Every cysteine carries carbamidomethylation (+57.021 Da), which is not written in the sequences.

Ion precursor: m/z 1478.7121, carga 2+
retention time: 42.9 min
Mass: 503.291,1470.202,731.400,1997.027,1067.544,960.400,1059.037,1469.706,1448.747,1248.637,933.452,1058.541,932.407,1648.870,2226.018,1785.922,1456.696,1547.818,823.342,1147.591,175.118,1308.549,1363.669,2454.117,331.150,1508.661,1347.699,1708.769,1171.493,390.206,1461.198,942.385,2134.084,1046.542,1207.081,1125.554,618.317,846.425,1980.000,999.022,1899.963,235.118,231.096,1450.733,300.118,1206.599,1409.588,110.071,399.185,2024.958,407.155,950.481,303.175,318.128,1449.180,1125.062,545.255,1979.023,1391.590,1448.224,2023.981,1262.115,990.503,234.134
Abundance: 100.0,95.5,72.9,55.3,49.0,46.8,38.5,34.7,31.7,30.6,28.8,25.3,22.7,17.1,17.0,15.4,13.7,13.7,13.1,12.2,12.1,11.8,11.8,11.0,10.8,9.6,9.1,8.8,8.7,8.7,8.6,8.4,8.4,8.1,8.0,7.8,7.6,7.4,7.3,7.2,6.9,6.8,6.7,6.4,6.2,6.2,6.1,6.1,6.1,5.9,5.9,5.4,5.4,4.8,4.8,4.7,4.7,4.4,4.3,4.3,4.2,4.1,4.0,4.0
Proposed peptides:
1) TESVQYDHPNHTVTVTTISDLDLSGAR: 0.99
PTMs: none; Molecular formula: C125H198N36O47; Mass error: -3.8 ppm; Share of listed intensity explained: 94%; Backbone bonds with an ion: 23 of 26; Protein: Nucleolar protein 12 (NOL12, Q9UGY1); Taxon: Homo sapiens; Neutral mass: 2955.410 Da; Residues whose order the peaks leave open: T1-E2, V4-Q5, G25-A26
Assigned peaks:
mz,ion
110.071,imm H
175.118,y1+
231.096,b2+
235.118,HP internal
300.118,b3-H2O+
303.175,y3+
318.128,b3+
390.206,y4+
399.185,b4-H2O+
407.155,QYD internal
503.291,y5+
545.255,b5+
618.317,y6+
731.400,y7+
823.342,b7+
846.425,y8+
932.407,a8+
933.452,y9+
942.385,b8-H2O+
950.481,y18++
960.400,b8+
990.503,y19-NH3++
999.022,y19++
1046.542,y10+
1058.541,y20-H2O++
1059.037,y20-NH3++
1067.544,y20++
1125.062,y21++
1125.554,y21++ iso1
1147.591,y11+
1171.493,b10+
1206.599,y22++
1248.637,y12+
1262.115,y23-NH3++
1308.549,b11+
1347.699,y13+
1363.669,y25++
1391.590,b12-H2O+
1409.588,b12+
1448.747,y14+
1469.706,precursor-H2O++
1470.202,precursor-NH3++
1508.661,b13+
1547.818,y15+
1648.870,y16+
1708.769,b15+
1785.922,y17+
1899.963,y18+
1979.023,y19-H2O+
1980.000,y19-NH3+
1997.027,y19+
2023.981,b18+
2134.084,y20+
2226.018,b20+
2454.117,b22+

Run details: Material from Homo sapiens was analysed. Digestion was done with trypsin. Fragmentation method: HCD.